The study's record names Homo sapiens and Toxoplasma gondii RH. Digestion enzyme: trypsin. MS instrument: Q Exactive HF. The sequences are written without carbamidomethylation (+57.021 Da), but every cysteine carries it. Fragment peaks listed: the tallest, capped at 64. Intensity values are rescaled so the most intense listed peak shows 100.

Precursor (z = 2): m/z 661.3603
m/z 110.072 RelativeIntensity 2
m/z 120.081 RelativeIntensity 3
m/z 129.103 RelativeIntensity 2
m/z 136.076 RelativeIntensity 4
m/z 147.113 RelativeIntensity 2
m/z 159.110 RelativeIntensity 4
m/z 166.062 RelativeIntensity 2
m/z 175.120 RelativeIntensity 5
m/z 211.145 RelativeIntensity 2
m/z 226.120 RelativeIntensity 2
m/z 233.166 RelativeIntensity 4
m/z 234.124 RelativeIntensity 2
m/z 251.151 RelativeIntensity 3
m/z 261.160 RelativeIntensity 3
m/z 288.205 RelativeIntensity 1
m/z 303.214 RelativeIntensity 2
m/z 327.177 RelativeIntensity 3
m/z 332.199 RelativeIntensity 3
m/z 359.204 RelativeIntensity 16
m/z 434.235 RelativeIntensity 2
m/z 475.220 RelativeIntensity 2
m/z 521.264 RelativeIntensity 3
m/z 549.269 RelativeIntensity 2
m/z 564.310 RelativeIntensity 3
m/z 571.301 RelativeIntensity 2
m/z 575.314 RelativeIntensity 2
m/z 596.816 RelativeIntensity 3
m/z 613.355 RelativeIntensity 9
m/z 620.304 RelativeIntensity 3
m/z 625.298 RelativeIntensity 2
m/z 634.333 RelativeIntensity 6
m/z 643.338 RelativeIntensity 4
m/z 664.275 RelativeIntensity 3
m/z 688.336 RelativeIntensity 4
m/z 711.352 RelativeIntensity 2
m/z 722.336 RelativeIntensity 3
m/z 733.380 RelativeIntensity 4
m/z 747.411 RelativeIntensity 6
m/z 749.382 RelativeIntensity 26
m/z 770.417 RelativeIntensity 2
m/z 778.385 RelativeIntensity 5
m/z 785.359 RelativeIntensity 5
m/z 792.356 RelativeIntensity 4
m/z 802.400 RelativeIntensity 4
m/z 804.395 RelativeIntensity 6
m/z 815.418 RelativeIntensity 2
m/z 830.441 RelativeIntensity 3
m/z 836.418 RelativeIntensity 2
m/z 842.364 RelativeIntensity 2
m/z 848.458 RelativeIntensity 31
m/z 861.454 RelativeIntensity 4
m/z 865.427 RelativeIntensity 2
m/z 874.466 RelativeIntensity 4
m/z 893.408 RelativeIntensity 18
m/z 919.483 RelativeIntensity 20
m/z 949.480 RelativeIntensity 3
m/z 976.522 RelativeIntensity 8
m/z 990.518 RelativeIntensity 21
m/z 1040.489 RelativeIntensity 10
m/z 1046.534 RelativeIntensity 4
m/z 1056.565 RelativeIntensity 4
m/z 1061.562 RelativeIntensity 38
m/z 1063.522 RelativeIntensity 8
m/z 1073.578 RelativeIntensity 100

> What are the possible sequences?
LFAAAVSSGELTR 0.99

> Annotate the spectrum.
F immonium (120.081), y1 (175.120), a2 (233.166), b2 (261.160), b3 (332.199), y5 (575.314), b8 (747.411), y7 (749.382), y8-H2O (830.441), y8 (848.458), y9 (919.483), y10 (990.518), b11 (1046.534), y11 (1061.562)

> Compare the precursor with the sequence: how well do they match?
Error +1.7 ppm vs. calculated m/z 661.3592.

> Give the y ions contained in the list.
y1, y5, y7, y8, y9, y10 and y11.

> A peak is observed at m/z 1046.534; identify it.
Identity of m/z 1046.534: b11 - the first 11 residues (LFAAAVSSGEL), charge 1+.

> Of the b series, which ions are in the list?
b2, b3, b8 and b11.